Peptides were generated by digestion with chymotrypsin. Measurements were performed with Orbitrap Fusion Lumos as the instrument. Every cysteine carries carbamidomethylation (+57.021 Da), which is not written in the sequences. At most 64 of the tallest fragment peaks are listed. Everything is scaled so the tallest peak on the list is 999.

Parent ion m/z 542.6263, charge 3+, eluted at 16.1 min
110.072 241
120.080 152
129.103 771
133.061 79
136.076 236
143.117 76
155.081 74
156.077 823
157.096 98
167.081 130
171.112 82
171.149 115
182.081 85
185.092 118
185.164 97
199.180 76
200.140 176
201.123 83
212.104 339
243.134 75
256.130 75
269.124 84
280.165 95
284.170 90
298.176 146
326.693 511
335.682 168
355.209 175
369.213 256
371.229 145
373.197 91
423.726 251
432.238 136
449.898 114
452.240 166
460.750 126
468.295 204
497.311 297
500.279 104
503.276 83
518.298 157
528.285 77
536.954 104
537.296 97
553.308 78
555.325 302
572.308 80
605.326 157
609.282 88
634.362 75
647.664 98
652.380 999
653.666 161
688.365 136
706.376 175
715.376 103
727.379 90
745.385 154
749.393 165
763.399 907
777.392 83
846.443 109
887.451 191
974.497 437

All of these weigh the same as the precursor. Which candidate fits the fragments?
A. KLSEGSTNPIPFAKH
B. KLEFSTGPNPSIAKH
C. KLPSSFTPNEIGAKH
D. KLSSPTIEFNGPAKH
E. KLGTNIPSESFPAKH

Select B (KLEFSTGPNPSIAKH).

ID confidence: very strong
Peak labels:
  652.380 y6
  763.399 b7
  156.077 y1
  326.693 y6++
  974.497 b9
  212.104 PN internal
  555.325 y5
  497.311 PSIAK internal
  369.213 PSIA internal
  423.726 y8-NH3++
  110.072 imm(H)
  468.295 y4
  200.140 AK internal
  355.209 y3
  706.376 b6
  452.240 y9-NH3++
  749.393 y14++
  605.326 b5
  518.298 b4
  745.385 b7-H2O
  120.080 imm(F)
  298.176 PSI internal
  371.229 b3
  688.365 b6-H2O
  432.238 y8++
  167.081 PS-H2O internal
  460.750 y9++
  185.092 PS internal
  846.443 y8-NH3
  536.954 prec-NH3+++
  157.096 PS-CO internal
  280.165 PSI-H2O internal
  373.197 b7-H2O++
  727.379 b14-NH3++
  284.170 y2
  269.124 GPN internal
  201.123 SI internal
  256.130 TGP internal
  634.362 y6-H2O
  243.134 LE internal
  155.081 GP internal